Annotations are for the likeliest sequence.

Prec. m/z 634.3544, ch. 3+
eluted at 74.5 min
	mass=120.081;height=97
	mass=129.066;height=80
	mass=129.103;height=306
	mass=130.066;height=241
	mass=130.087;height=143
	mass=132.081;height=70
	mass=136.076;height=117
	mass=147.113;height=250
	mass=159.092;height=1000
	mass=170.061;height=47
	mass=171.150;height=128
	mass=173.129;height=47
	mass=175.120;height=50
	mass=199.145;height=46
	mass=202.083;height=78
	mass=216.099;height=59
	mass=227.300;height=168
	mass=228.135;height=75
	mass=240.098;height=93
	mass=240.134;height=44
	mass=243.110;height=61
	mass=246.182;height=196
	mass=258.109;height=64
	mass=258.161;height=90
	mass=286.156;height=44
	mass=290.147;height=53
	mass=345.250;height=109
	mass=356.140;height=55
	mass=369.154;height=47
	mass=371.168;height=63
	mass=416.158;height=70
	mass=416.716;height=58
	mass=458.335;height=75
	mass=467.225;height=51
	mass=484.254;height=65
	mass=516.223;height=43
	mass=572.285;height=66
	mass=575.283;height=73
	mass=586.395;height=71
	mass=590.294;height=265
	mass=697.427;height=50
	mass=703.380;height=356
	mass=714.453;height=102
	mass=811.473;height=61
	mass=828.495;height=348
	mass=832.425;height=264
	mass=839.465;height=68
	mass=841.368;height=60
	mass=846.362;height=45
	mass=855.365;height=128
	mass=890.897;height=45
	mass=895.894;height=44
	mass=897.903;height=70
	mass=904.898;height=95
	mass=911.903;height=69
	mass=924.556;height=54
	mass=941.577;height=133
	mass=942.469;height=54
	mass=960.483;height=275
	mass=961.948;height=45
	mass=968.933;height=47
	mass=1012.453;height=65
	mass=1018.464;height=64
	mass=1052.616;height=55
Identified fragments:
| m/z | ion |
|---|---|
| 147.113 | y1 +K |
| 246.182 | y2 +V |
| 345.250 | y3 +V |
| 173.129 | y3^2 |
| 458.335 | y4 +L |
| 586.395 | y5 +Q |
| 714.453 | y6 +Q |
| 828.495 | y7 +N |
| 941.577 | y8 +L |
| 590.294 | b6 |
| 703.380 | b7 +L |
| 832.425 | b8 +E |
| 416.716 | b8^2 |
| 960.483 | b9 +Q |
| 129.103 | y1-H2O |
| 130.087 | y1-NH3 |
| 697.427 | y6-NH3 |
| 811.473 | y7-NH3 |
| 924.556 | y8-NH3 |
| 1052.616 | y9-NH3 |
| 572.285 | b6-H2O |
| 942.469 | b9-H2O |
| 171.150 | int. VV-CO |
| 199.145 | int. VV |
| 202.083 | int. GGS |
| 228.135 | int. LN |
| 240.098 | int. EQ-H2O |
| 243.110 | int. NQ |
| 258.109 | int. EQ |
| 371.168 | int. NQQ |
| 484.254 | int. QLNQ |
| 575.283 | int. PGGSYL |
| 136.076 | Imm-Y |
Peptide candidates:
#1 KPGGSYLEQLNQQLVVK: confident, 99%
Modified residues: none | Backbone bonds with an ion: 11 of 16 | Order taken from the database: K1-Y6

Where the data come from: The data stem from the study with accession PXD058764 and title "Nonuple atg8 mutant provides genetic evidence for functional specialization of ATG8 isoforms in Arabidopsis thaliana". Sample organism: Arabidopsis thaliana. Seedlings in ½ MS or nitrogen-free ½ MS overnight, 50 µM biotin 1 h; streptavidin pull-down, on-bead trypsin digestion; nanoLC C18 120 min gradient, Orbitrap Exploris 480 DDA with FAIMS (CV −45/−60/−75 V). The sample: strain: Col-0; material: seedlings, 7-day-old; extract: streptavidin pull-down of biotinylated proteins, on-bead trypsin digest. Protease: trypsin. The mass spectrometer used was Orbitrap Exploris 480, with HCD as the fragmentation method.